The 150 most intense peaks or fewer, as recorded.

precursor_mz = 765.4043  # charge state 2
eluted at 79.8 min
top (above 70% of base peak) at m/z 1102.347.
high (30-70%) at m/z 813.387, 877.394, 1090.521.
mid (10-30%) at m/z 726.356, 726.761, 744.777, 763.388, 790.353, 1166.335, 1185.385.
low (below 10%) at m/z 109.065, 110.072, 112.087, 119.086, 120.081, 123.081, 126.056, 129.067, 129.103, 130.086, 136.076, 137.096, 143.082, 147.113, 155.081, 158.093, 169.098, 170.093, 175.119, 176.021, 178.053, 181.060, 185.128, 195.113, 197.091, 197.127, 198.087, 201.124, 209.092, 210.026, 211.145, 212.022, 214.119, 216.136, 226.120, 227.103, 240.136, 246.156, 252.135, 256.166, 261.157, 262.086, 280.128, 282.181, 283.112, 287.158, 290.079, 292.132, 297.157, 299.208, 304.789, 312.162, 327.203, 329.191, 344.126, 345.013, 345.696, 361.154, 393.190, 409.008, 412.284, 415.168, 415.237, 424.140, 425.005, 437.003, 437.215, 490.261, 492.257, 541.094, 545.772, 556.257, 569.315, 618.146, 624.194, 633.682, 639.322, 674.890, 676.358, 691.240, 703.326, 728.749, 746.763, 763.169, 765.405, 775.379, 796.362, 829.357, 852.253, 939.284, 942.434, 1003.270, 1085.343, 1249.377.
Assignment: IAAALPGMESVTQNK 0.90
PTMs: none; Molecular formula: C65H112N18O22S; Calculated mass: 1528.7919 Da; Explained intensity: 13%; Bond coverage: 8 of 14; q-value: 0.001; From protein: Uncharacterized protein (CHLRE_01g047550v5, A8HN42); Location: 168-182; Residues whose order the peaks leave open: I1-A2, P6-E9, S10-V11, T12-Q13
Ion assignments:
- y1, 147.113
- y2, 261.157
- y4, 490.261
- y6, 676.358
- y10, 1090.521
- b2, 185.128
- b3, 256.166
- b4, 327.203
- y1-H2O, 129.103
- y1-NH3, 130.086
- a4, 299.208
- precursor^2, 765.405

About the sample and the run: Sample: Chlamydomonas reinhardtii. Experimental condition: material: isolated lipid droplets; treatment: nitrogen starvation; genotype: abhd1-2 knockout. Cleavage enzyme: trypsin. The instrument was Q Exactive HF.